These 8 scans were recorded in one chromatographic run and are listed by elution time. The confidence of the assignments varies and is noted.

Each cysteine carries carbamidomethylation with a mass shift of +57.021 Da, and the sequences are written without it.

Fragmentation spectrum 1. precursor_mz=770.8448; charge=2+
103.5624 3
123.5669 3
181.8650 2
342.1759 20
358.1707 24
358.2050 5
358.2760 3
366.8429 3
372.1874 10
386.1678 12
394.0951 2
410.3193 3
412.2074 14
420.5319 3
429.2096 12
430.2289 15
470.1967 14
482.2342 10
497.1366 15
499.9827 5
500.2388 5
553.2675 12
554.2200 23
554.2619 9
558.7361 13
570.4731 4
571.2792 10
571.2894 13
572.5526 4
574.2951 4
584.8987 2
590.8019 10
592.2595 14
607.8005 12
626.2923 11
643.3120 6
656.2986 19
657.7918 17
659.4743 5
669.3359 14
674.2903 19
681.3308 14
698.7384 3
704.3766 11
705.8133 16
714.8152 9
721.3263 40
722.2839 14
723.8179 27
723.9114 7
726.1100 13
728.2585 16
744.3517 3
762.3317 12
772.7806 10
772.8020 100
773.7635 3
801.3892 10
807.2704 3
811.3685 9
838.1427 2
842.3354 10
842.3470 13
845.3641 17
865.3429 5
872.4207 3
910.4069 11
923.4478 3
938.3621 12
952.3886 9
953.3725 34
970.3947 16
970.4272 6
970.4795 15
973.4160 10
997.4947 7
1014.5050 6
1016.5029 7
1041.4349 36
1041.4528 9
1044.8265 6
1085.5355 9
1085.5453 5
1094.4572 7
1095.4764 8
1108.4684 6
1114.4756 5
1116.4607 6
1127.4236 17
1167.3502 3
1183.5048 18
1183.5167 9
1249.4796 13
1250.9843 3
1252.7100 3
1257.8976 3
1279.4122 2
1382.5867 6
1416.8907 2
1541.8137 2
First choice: SAAQAAAQTNS(+79.97)NAAGK, probability 98%
Molecular formula: C57H98N21O27P
Identified fragments: 842.34 [y8] | 970.39 [y9] | 1041.43 [y10] | 1183.50 [y12] | 592.26 [y12++] | 656.30 [y13++] | 1382.59 [y14] | 358.17 [b4] | 429.21 [b5] | 500.24 [b6] | 571.28 [b7] | 643.31 [y7-H3PO4] | 744.35 [y8-H3PO4] | 872.42 [y9-H3PO4] | 952.39 [y9-H2O] | 953.37 [y9-NH3] | 1014.51 [y11-H3PO4] | 1094.46 [y11-H2O] | 1085.54 [y12-H3PO4] | 482.23 [b6-H2O] | 553.27 [b7-H2O] | 554.26 [b7-NH3] | 681.33 [b8-H2O] | 1249.48 [b13-NH3] | 762.33 [parent-NH3++] | 342.18 [internal-AAQA] | 372.19 [internal-AAQT] | 497.14 [internal-TNS(+79.97)N]

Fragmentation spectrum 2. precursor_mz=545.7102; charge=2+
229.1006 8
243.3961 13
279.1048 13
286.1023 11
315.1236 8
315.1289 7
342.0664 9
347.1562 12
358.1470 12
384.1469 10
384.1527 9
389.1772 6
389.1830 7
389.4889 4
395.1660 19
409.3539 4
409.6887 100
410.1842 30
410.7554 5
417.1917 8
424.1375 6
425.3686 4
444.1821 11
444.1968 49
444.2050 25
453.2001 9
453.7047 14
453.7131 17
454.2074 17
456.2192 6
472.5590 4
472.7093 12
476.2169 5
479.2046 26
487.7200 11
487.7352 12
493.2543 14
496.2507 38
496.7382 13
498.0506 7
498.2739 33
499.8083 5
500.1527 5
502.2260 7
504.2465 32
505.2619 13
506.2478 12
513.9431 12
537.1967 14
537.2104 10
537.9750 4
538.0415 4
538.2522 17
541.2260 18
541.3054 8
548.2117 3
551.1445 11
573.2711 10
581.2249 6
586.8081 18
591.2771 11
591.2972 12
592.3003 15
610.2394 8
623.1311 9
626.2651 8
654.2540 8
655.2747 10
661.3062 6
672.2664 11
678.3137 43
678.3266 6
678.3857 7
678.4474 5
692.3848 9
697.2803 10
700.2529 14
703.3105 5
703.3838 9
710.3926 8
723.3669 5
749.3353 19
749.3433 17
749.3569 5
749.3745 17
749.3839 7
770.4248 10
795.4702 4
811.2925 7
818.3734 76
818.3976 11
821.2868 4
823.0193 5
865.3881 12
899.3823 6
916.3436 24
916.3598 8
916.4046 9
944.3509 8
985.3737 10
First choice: SSS(+79.97)ASSPEMK, probability 98%
Molecular formula: C39H68N11O21PS
Identified fragments: 504.25 [y4] | 591.28 [y5] | 678.31 [y6] | 749.34 [y7] | 916.34 [y8] | 342.07 [b3] | 389.18 [y3-H2O] | 573.27 [y5-H2O] | 818.37 [y8-H3PO4] | 409.69 [y8-H3PO4++] | 985.37 [y9-H2O] | 453.20 [y9-H3PO4++] | 315.13 [b4-H3PO4] | 537.20 [parent-NH3++]

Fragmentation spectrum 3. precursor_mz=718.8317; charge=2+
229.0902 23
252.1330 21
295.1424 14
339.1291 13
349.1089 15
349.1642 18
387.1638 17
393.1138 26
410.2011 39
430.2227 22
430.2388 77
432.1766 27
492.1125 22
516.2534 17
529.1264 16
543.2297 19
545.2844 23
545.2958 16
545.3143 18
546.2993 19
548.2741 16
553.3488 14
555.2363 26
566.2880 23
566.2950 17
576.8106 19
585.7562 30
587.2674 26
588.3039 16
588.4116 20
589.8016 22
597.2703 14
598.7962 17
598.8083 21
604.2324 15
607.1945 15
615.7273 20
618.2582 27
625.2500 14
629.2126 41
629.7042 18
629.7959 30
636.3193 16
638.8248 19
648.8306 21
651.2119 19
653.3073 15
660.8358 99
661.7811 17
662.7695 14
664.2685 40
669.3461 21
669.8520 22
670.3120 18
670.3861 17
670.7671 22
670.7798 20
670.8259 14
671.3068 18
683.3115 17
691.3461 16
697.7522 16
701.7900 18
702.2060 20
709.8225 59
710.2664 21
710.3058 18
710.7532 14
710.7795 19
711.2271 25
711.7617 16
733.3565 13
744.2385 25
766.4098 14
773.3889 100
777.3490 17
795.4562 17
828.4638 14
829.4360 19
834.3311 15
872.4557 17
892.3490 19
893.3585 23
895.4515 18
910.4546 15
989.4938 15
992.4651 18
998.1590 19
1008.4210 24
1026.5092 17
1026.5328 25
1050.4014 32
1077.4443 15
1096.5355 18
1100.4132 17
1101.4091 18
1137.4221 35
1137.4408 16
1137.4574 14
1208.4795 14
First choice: AATS(+79.97)PGVGQSAPGTR, probability 95%
Molecular formula: C55H94N19O24P
Identified fragments: 430.24 [y4] | 588.30 [y6] | 773.39 [y8] | 872.46 [y9] | 1026.53 [y11] | 597.27 [y12++] | 683.31 [y14++] | 664.27 [b7] | 548.27 [y12-H3PO4++] | 598.81 [y13-H3PO4++] | 393.11 [b4-H2O] | 410.20 [b5-H3PO4] | 566.30 [b7-H3PO4] | 709.82 [parent-H2O++] | 710.31 [parent-NH3++]

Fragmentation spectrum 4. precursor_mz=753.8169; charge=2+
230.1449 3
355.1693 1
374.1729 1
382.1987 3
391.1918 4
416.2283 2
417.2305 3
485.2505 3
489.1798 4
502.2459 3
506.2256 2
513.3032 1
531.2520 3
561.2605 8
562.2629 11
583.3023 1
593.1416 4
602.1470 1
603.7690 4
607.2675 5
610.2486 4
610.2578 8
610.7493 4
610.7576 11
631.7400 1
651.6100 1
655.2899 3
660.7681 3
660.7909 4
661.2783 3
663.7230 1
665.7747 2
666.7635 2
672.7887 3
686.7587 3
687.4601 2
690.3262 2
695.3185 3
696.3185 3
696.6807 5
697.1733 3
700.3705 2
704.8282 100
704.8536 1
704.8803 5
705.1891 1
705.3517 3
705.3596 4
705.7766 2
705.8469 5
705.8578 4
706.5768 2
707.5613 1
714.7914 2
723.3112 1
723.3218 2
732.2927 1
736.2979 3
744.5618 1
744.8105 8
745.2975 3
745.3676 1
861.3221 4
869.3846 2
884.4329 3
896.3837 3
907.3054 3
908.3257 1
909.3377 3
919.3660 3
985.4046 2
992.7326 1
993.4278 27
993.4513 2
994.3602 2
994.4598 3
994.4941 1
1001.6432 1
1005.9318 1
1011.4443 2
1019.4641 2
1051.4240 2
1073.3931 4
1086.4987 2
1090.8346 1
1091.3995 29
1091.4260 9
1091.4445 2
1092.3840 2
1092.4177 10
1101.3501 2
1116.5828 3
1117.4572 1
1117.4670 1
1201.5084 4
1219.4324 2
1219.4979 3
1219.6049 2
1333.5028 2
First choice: WTKPSSFS(+79.97)DSER, probability 55%; WTKPSS(+79.97)FSDSER, probability 30%; WTKPS(+79.97)SFSDSER, probability 10%
The fragments leave the site open.
Identified fragments for the first candidate: 391.19 [y3] | 506.23 [y4] | 907.31 [y7] | 994.36 [y8] | 1091.40 [y9] | 1219.50 [y10] | 610.26 [y10++] | 660.77 [y11++] | 416.23 [b3] | 666.76 [b11++] | 374.17 [y3-NH3] | 896.38 [y8-H3PO4] | 993.43 [y9-H3PO4] | 1073.39 [y9-H2O] | 1201.51 [y10-H2O] | 561.26 [y10-H3PO4++] | 704.83 [parent-H3PO4++] | 744.81 [parent-H2O++] | 745.30 [parent-NH3++] | 610.76 [y10++ iso1]

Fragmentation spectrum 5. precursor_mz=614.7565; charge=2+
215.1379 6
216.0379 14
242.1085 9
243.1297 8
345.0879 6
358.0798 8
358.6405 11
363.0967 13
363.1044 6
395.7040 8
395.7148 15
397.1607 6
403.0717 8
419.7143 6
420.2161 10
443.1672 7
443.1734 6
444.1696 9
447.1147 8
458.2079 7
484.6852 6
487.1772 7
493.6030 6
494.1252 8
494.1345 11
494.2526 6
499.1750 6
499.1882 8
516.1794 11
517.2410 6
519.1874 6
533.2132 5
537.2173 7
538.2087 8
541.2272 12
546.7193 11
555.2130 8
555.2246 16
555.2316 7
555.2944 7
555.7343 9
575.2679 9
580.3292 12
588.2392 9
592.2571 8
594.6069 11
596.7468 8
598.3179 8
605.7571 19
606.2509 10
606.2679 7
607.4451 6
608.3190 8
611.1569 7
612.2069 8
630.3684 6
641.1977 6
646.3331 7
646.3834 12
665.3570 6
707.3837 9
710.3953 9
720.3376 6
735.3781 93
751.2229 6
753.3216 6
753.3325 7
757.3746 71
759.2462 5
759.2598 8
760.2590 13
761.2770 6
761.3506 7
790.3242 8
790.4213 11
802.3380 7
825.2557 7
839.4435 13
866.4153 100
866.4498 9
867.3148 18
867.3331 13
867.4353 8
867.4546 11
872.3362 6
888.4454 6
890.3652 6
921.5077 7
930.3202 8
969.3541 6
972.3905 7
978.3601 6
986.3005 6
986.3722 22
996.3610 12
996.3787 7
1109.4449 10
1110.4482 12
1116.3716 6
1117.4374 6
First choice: LENLHGAMY(+79.97)T, probability 99%
Molecular formula: C50H78N13O19PS
Identified fragments: 363.10 [y2] | 494.13 [y3] | 759.26 [y6] | 872.34 [y7] | 986.37 [y8] | 243.13 [b2] | 735.38 [b7] | 866.42 [b8] | 1109.44 [b9] | 555.22 [b9++] | 345.09 [y2-H2O] | 969.35 [y8-NH3] | 484.69 [y8-H2O++] | 646.33 [b6-H2O] | 546.72 [b9-NH3++] | 215.14 [a2] | 707.38 [a7] | 605.76 [parent-H2O++] | 606.25 [parent-NH3++] | 1110.45 [b9 iso1]

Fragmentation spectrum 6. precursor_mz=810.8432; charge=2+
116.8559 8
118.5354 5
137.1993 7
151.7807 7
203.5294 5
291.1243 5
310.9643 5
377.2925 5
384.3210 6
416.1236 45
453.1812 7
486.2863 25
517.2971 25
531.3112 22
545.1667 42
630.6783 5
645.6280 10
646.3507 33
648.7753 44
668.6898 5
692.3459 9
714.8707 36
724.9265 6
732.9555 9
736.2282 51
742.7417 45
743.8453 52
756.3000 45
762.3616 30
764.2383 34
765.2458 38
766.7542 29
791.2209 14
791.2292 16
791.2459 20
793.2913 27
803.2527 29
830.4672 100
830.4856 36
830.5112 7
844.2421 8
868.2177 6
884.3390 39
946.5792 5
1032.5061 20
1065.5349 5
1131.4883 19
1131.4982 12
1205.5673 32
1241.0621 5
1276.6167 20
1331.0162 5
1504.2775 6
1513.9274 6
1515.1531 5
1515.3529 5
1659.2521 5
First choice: TY(+79.97)AEMDPTTAALEK, probability 90%
Molecular formula: C66H106N15O28PS
Identified fragments: 531.31 [y5] | 830.47 [y8] | 1205.57 [y11] | 1276.62 [y12] | 416.12 [b3] | 545.17 [b4] | 791.23 [b6]

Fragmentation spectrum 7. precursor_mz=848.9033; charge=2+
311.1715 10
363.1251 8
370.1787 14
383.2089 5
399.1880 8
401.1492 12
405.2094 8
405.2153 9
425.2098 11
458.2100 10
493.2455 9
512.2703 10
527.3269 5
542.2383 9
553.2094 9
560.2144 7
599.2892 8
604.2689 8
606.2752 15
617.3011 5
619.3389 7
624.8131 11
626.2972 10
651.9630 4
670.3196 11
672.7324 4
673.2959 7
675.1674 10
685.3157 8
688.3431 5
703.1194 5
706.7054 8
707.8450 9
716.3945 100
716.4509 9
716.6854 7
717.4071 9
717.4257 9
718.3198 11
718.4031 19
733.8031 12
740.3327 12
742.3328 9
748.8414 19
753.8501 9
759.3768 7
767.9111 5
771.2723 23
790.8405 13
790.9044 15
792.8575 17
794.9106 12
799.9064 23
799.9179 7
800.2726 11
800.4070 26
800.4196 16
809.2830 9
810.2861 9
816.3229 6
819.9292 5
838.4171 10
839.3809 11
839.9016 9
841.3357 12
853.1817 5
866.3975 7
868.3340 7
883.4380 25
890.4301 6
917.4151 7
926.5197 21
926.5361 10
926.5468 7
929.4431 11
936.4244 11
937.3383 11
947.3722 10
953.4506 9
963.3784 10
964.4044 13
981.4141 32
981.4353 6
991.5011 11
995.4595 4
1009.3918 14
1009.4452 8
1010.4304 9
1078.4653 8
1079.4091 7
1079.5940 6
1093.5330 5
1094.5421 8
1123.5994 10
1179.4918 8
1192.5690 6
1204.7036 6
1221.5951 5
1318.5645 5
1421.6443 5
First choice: LSQM(+15.99)QS(+79.97)PIPLTETR, probability 99%
Molecular formula: C68H118N19O27PS
Identified fragments: 405.21 [y3] | 619.34 [y5] | 716.39 [y6] | 926.54 [y8] | 1093.53 [y9] | 1221.60 [y10] | 748.84 [y12++] | 604.27 [b5] | 771.27 [b6] | 868.33 [b7] | 981.41 [b8] | 1078.47 [b9] | 1421.64 [b12] | 1123.60 [y10-H3PO4] | 740.33 [y12-NH3++] | 311.17 [b3-H2O] | 458.21 [b4-H2O] | 673.30 [b6-H3PO4] | 883.44 [b8-H3PO4] | 917.42 [b8-CH4SO] | 799.92 [parent-H3PO4++] | 839.90 [parent-H2O++]

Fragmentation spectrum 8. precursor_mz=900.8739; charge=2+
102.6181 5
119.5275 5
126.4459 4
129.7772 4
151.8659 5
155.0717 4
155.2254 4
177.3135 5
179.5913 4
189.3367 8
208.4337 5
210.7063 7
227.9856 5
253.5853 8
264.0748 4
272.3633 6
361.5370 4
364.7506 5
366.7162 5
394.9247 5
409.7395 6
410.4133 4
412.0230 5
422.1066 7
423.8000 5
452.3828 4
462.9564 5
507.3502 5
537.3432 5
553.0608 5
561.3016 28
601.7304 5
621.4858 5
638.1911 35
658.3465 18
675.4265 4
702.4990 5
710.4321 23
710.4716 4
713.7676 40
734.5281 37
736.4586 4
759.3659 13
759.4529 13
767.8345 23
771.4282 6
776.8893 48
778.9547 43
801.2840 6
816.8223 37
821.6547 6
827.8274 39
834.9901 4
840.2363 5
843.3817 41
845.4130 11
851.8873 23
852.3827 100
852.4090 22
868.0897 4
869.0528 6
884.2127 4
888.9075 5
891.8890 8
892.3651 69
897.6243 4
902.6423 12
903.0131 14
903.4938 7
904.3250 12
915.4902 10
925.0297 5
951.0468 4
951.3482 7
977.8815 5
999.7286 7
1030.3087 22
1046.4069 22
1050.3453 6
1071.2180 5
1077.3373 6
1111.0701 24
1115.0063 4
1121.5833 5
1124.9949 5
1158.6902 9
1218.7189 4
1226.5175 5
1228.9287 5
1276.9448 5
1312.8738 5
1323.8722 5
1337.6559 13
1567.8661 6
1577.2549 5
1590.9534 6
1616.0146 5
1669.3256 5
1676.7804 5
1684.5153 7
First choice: APGS(+79.97)AGHY(+79.97)ELPWVEK, probability 90%
Molecular formula: C76H111N19O28P2
Identified fragments: 561.30 [y4] | 658.35 [y5] | 771.43 [y6] | 816.82 [y13++] | 1030.31 [b9] | 713.77 [b12++] | 827.83 [b14++] | 767.83 [y13-H3PO4++] | 851.89 [parent-H3PO4++] | 892.37 [parent-NH3++]

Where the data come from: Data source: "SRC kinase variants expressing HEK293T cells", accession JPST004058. Sample source (organism): Homo sapiens. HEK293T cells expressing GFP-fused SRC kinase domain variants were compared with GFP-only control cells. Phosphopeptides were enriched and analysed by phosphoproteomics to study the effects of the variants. Sample conditions: strain: HEK293T; material: cell lysate; extract: TiO2 phosphopeptide enrichment. The digest was prepared with trypsin.